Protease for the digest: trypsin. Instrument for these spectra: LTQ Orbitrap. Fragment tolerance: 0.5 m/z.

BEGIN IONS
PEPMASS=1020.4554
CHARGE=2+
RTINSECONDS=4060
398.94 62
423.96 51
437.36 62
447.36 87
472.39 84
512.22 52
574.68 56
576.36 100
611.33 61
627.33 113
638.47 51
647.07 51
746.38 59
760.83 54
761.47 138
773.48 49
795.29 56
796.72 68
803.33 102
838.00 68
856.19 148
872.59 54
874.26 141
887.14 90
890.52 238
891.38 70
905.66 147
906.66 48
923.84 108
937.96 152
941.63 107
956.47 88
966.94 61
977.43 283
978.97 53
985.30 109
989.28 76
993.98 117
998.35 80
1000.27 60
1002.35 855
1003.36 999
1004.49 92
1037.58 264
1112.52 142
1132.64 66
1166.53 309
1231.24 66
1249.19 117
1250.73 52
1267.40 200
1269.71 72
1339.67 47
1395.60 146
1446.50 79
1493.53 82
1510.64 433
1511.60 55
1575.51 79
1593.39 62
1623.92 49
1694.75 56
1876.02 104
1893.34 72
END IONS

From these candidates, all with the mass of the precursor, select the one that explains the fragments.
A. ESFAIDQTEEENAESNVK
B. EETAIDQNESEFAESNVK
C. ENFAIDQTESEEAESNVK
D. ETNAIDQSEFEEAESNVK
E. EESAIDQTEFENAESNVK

Best fit: E
Matching the b and y ions to the spectrum gives 11 for A, 8 for B, 7 for C, 7 for D and 17 for E.

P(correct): 99%
Fragment annotation: 447.36 [y4]; 576.36 [y5]; 761.47 [y7]; 890.52 [y8]; 1037.58 [y9]; 1166.53 [y10]; 1267.40 [y11]; 1395.60 [y12]; 1510.64 [y13]; 1623.92 [y14]; 1694.75 [y15]; 773.48 [b7]; 874.26 [b8]; 1003.36 [b9]; 872.59 [y8-H2O]; 1493.53 [y13-NH3]; 803.33 [y14-H2O 2+]; 398.94 [b4-H2O]; 512.22 [b5-H2O]; 627.33 [b6-H2O]; 856.19 [b8-H2O]; 985.30 [b9-H2O]; 1132.64 [b10-H2O]; 1446.50 [b13-H2O]; 1575.51 [b14-H2O]; 1004.49 [b9 13C]; 1511.60 [y13 13C]